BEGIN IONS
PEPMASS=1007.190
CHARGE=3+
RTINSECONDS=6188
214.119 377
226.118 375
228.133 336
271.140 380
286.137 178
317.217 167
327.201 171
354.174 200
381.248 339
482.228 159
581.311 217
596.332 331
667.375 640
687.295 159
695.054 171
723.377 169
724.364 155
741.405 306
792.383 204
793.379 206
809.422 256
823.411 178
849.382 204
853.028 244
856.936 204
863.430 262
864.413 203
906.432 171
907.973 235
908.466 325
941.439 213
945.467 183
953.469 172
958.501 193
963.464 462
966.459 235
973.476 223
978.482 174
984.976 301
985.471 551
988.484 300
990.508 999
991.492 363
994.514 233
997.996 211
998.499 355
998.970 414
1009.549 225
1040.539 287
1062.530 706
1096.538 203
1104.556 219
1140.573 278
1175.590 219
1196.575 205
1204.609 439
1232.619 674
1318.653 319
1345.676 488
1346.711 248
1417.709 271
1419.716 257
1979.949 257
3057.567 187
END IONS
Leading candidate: NVGLDIEAEVPAVKDM(+15.99)LEASILDTYLGK (90%)
Modified residues: oxidation on M16; Calculated monoisotopic mass: 3018.5471 Da; Explained intensity: 26%; Bond coverage: 11 of 27; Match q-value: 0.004; Observed mass: 3018.548 Da
Annotated peaks:
b2: 214.119
b3: 271.140
internal-GLD: 286.137
y3: 317.217
b5-NH3: 482.228
b7-H2O: 723.377
b7-NH3: 724.364
y7: 809.422
y15++: 856.936
b9: 941.439
y18++: 990.508
y9: 1009.549
b10: 1040.539
y20++: 1104.556
y22++: 1204.609
y24++: 1318.653

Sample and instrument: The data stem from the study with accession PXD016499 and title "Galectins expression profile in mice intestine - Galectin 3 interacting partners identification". The sample was sourced from Mus musculus. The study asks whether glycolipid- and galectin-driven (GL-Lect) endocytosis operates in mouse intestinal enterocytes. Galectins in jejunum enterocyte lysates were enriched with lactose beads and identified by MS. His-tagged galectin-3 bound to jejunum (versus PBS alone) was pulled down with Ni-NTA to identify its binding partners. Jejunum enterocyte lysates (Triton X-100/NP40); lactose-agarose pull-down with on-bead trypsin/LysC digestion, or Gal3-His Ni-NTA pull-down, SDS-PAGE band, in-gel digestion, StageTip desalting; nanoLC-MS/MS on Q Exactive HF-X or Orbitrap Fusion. Conditions of this sample: strain: C57BL/6; material: jejunum enterocytes. Proteins were digested with trypsin. Method used for fragmentation: HCD.